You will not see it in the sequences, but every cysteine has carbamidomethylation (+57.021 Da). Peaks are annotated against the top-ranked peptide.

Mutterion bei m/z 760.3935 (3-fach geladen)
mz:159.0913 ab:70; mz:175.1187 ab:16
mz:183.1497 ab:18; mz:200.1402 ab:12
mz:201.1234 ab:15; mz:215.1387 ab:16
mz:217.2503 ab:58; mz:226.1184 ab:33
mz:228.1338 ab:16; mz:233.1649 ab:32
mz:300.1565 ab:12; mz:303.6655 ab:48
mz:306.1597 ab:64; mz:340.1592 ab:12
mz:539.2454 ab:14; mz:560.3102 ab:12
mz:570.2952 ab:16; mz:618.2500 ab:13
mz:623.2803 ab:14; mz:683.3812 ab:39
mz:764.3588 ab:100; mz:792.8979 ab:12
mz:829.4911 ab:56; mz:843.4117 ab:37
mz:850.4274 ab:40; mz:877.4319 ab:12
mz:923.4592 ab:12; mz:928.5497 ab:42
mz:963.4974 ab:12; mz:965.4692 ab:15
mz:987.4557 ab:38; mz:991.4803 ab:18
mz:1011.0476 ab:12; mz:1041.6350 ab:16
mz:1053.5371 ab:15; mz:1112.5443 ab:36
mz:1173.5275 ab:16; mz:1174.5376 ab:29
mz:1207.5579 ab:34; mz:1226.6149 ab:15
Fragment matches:
mz,ion
175.1187,y1
560.3102,y5
829.4911,y8
928.5497,y9
1041.6350,y10
1011.0476,y19^2
Peptide: (-17.03)-QM(+15.99)IAYHEAGHTIVGLVLSNAR
Estimated probability: 90%
Other candidates: -
Formula: C100H159N29O30S
Monoisotopic mass: 2278.1528 Da
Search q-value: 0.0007
Protein: ATP-dependent zinc metalloprotease FtsH (ftsH, A0AAX1K1F0)
Residues: 443-463
Taxon: Streptococcus mutans
Likely also present: REGNLICPILFDKVTTDMR, charge 3, m/z 760.06; its peaks: y2 306.1597, b5 570.2952, y5 623.2803, b6 683.3812, b7 843.4117, y8 965.4692

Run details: The sample was prepared from Streptococcus mutans serotype C. Sample conditions: material: cytoplasmic membrane; medium: Terleckyj defined medium; genotype: wild type. Protease for the digest: trypsin. Spectrometer: Q Exactive HF.